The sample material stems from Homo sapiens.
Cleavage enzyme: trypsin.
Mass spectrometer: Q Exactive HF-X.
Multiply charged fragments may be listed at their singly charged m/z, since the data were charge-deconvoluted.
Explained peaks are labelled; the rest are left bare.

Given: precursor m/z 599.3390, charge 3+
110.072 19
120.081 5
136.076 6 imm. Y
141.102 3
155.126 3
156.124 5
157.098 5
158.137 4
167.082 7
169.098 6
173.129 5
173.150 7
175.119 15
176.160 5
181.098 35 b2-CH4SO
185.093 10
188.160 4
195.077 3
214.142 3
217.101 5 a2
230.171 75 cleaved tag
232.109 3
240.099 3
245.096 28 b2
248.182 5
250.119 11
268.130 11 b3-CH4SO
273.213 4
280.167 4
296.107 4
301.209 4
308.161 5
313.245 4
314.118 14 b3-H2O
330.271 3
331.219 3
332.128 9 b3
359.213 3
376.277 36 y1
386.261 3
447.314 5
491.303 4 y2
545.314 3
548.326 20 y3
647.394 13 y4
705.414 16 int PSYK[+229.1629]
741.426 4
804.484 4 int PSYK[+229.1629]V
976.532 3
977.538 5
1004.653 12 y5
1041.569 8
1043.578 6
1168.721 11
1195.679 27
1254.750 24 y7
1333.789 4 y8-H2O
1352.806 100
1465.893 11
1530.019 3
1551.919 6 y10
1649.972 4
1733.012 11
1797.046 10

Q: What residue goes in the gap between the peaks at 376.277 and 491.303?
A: Gap: 115.026 | Match: aspartate (D) | Residue mass: 115.027

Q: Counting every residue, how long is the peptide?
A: It has 12 residues.

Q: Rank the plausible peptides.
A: M[+15.9949]PSLPSYK[+229.1629]VGDK[+229.1629] (90%); or MP[+15.9949]SLPSYK[+229.1629]VGDK[+229.1629] (5%)
Too few site-determining ions to place the modification firmly.